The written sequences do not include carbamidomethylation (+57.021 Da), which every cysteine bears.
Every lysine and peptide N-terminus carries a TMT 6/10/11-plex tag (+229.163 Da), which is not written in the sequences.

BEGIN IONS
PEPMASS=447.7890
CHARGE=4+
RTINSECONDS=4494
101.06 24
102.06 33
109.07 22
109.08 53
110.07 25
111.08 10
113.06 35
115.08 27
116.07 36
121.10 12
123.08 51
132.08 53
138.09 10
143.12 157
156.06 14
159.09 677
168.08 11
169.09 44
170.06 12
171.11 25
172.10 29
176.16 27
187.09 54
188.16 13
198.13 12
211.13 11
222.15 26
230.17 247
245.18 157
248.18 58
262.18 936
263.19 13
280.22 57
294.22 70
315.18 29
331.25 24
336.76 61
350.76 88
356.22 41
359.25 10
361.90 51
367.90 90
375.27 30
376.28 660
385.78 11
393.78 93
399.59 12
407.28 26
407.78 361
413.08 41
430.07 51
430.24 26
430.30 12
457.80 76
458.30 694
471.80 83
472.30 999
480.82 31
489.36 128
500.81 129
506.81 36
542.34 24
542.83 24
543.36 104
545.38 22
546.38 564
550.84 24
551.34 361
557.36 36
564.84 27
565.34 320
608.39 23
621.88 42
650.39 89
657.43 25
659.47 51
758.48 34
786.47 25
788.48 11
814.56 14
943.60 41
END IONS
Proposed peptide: KINEWLGIK, secure, 99%
Modifications: only the fixed ones; Cleavages seen: 8 of 8; Source protein: Phosphatidylinositol 3-kinase regulatory subunit beta (Pik3r2, O08908); Protein positions: 584-592; Residues the ladder does not order: none
Explained peaks: imm(E) = 102.06 | LG-CO internal = 143.12 | imm(W) = 159.09 | LG internal = 171.11 | whole tag = 230.17 | y2(2+) = 245.18 | b1(2+) = 294.22 | b2(2+) = 350.76 | y1-NH3 = 359.25 | y1 = 376.28 | b3(2+) = 407.78 | b4(2+) = 472.30 | y2 = 489.36 | y3 = 546.38 | b5(2+) = 565.34 | b6(2+) = 621.88 | b7(2+) = 650.39 | y4 = 659.47 | b3 = 814.56 | b4 = 943.60

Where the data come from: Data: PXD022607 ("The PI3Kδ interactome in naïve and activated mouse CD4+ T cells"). Species of origin: Mus musculus. Conditions of this sample: material: CD4+ T cell blasts; extract: streptavidin affinity purification; mixed: p110δ-AviTag vs control pull-down, unstimulated vs TCR-stimulated. Digestion: trypsin. Setup: Q Exactive Plus, HCD.